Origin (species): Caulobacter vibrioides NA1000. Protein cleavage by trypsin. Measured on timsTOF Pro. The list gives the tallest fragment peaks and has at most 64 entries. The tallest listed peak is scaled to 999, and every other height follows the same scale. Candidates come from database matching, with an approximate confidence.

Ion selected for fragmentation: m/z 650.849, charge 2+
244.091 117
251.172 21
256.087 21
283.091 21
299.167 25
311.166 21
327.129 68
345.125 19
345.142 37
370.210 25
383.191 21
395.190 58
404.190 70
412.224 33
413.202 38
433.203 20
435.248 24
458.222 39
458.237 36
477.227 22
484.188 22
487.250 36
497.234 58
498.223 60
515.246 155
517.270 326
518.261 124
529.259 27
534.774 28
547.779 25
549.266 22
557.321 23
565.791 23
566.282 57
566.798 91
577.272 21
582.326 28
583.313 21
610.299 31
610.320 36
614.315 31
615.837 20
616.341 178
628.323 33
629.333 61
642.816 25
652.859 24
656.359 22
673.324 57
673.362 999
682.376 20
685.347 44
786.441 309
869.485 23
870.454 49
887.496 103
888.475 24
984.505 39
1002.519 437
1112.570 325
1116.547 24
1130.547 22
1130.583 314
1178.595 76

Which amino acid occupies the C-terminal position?
Arginine, R.

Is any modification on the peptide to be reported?
No, there is none to report.

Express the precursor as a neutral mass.
The m/z less the proton mass (1.00728), all multiplied by 2, is 1299.683 Da.

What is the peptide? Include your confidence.
AVQDTLGVLNDR
Estimated confidence: very high, 99%

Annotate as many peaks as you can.
244.091 (int. QD), 299.167 (b3), 327.129 (int. QDT-H2O), 345.142 (int. QDT), 404.190 (y3), 435.248 (y8-H2O 2+), 458.222 (int. QDTL), 487.250 (a5), 497.234 (b5-H2O), 498.223 (b5-NH3), 515.246 (b5), 517.270 (y4), 565.791 (y10 2+), 610.320 (b6-H2O), 616.341 (y5), 628.323 (b6), 673.362 (y6), 685.347 (b7), 786.441 (y7), 869.485 (y8-H2O), 870.454 (y8-NH3), 887.496 (y8), 984.505 (y9-H2O), 1002.519 (y9), 1112.570 (y10-H2O), 1130.583 (y10)

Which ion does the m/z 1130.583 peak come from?
m/z 1130.583 is due to y10, that is, the last 10 residues (QDTLGVLNDR), charge 1+.

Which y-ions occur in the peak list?
y3, y4, y5, y6, y7, y8, y9 and y10.

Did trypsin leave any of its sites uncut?
None.